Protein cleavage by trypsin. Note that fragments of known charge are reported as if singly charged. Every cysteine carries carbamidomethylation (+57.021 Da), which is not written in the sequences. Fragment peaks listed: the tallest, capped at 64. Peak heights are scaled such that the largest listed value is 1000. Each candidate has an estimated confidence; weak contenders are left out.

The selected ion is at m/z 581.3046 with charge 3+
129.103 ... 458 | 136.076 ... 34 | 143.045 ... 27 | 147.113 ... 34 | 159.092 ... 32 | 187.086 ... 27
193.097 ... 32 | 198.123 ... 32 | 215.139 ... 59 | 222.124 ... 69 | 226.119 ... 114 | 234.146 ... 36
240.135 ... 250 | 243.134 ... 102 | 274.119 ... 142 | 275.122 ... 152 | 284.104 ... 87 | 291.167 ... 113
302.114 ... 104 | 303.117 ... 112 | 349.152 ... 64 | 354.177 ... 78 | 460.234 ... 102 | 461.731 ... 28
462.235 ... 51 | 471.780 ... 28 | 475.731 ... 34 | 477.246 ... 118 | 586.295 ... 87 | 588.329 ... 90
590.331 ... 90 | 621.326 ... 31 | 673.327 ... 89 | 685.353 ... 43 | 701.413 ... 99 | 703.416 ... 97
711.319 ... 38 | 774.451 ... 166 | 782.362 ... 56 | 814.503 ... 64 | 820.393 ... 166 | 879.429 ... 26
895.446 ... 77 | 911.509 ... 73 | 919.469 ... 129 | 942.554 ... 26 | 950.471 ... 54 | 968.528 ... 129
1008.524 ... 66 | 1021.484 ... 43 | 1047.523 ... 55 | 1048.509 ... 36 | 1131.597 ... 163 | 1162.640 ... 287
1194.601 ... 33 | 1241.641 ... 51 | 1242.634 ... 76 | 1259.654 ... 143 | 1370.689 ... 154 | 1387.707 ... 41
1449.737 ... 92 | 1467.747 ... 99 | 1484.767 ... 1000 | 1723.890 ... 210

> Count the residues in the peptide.
Number of residues: 15.

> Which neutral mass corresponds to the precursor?
Mass (neutral) 1740.892 Da, computed as (m/z − 1.00728) × 3.

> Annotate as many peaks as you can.
y1 +K (147.11), y2 +S (234.15), y3 +G (291.17), y4 +W (477.25), y5 +L (590.33), y6 +L (703.42), y7 +A (774.45), y8 +H (911.51), y9 +G (968.53), y10 +Y (1131.60), y11 +Q (1259.65), y12 +Q (1387.71), y13 +P (1484.77), y1-H2O (129.10), y11-H2O (1241.64), y11-NH3 (1242.63), y11-H2O^2+ (621.33), y12-NH3 (1370.69), y12-H2O^2+ (685.35), y13-NH3 (1467.75), b2-H2O (240.14), b8-H2O^2+ (475.73), b9-H2O (1021.48), internal-PQ-CO (198.12), internal-PQ (226.12), internal-QYG (349.15), internal-PQQ (354.18), internal-PQQYGH (711.32), immonium Y (136.08), immonium W (159.09)

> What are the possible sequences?
EKPQQYGHALLWGSK
ID confidence: firm